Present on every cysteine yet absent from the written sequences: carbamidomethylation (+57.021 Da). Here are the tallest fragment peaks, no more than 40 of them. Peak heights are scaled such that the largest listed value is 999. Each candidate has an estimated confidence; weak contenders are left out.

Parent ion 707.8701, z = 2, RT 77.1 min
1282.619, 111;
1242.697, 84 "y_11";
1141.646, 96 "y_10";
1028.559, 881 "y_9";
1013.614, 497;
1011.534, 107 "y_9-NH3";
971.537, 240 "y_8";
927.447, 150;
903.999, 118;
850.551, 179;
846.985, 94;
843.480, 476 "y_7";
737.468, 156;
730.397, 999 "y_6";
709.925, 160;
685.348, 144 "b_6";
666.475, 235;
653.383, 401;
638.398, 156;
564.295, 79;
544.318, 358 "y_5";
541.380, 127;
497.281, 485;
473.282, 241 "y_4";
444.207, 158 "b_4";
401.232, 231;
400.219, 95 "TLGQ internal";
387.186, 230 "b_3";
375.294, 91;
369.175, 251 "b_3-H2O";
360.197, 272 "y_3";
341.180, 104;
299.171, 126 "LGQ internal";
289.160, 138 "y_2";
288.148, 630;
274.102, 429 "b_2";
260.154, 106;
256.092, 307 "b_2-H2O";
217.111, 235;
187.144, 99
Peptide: [Carbamyl]-ETLGQIWALANR
Probability correct: 0.99
Runners-up: nothing close
Mods: carbamylation on the N-terminus; Precursor mass error: -7.6 ppm; Share of listed intensity explained: 56%; Species: Homo sapiens; Residues the ladder does not order: N11-R12

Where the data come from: Origin (species): Homo sapiens. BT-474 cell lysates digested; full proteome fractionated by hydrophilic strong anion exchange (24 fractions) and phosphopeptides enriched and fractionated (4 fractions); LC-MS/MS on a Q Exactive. Sample conditions: strain: BT-474; material: cultured breast cancer cells; extract: full proteome, hydrophilic strong anion exchange fractionation; fraction: 8. Digestion: trypsin. The method of fragmentation was HCD.